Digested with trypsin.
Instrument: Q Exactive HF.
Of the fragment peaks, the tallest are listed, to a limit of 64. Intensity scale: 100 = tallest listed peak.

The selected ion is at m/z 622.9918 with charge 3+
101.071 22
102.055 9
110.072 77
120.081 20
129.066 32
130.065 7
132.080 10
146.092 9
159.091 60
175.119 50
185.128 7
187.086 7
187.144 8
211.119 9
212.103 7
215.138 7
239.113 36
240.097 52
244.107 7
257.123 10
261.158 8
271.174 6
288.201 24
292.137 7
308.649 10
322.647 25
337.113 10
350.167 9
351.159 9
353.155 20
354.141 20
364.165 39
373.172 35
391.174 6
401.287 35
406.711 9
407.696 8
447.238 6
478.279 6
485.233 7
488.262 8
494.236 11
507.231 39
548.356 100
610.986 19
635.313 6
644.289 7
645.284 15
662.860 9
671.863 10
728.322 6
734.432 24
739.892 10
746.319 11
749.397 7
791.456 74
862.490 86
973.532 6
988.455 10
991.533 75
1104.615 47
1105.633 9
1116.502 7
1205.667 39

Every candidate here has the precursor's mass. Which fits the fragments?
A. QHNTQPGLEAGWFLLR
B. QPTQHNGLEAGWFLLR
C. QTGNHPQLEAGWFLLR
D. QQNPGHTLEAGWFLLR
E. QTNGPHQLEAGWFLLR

D

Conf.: 99%
Assignments:
548.356,y4
862.490,y7
110.072,immonium H
991.533,y8
791.456,y6
159.091,immonium W
240.097,b2-NH3
175.119,y1
1104.615,y9
1205.667,y10
507.231,b5-H2O
239.113,b2-H2O
373.172,b7-H2O++
401.287,y3
129.066,internal AG
322.647,b6-H2O++
288.201,y2
734.432,y5
101.071,a1
120.081,immonium F
353.155,b3-H2O
354.141,b3-NH3
746.319,b7-NH3
494.236,b9-H2O++
671.863,y11++
257.123,b2
739.892,y13-H2O++
988.455,b9-NH3
102.055,immonium E
662.860,y11-H2O++
187.144,internal TL-CO
261.158,internal FL
212.103,internal NP
292.137,internal PGH
644.289,b6-H2O
244.107,internal GW
215.138,internal TL
1116.502,b11-NH3
635.313,internal PGHTLE
973.532,y8-H2O
391.174,internal GWF
271.174,y2-NH3
447.238,internal WFL